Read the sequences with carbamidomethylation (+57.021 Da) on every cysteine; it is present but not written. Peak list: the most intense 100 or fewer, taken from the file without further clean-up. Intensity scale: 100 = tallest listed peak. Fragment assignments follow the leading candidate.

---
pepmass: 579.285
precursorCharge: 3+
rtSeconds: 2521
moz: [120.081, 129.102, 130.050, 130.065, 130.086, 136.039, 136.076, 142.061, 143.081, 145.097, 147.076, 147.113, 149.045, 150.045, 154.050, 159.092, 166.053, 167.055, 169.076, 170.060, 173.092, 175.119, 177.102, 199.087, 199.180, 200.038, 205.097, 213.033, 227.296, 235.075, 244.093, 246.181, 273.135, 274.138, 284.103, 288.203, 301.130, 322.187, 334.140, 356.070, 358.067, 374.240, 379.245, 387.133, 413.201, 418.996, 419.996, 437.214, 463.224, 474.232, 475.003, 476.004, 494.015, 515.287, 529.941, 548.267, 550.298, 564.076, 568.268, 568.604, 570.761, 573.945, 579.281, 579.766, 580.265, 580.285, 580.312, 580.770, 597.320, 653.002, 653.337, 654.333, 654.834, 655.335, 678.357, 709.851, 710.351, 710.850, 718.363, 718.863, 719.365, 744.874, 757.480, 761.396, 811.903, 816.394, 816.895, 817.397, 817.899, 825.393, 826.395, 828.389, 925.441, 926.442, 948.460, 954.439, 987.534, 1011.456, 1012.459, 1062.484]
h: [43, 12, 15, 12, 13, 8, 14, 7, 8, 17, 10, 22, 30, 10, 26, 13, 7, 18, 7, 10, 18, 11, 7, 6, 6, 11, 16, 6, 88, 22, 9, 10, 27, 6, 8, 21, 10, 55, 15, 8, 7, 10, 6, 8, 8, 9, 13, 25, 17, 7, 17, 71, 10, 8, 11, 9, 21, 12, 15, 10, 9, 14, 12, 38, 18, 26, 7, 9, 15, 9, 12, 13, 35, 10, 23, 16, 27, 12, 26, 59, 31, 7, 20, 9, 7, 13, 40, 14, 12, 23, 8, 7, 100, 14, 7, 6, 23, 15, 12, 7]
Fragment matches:
147.113  y1
246.181  y2
374.240  y3
515.287  y9^2
654.333  y11^2
718.363  y12^2
301.130  b2
129.102  y1-H2O
130.086  y1-NH3
709.851  y12-NH3^2
284.103  b2-NH3
273.135  a2
579.281  precursor^3
136.076  immonium Y
159.092  immonium W
274.138  a2 isotope
710.351  y12-NH3^2 isotope
710.850  y12-NH3^2 2nd isotope
Proposed peptide: NWQDYGVREVDQVK, probability 90%
Mods: none | Chemical formula: C76H114N22O25 | Calculated mass: 1734.8325 Da | Explained intensity: 15% | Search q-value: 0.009 | Source protein: Marginal zone B- and B1-cell-specific protein (MZB1, Q8WU39) | Protein's organism: Homo sapiens | Precursor neutral mass: 1734.833 Da | Residues whose order the peaks leave open: N1-W2, D4-Y5, G6-D11
Likely co-fragmented peptide: FGEM[+15.9949]QLDFR, charge 2, m/z 579.77; its peaks: y1 175.119, b2 205.097, y2 322.187, b3 334.140, y3 437.214, y4 550.298, y5 678.357, y6 825.393, y7 954.439, y8 1011.456

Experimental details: The sample originates from Homo sapiens. Proteins were digested with trypsin. Instrument: Orbitrap Exploris 480 (fragmentation by HCD).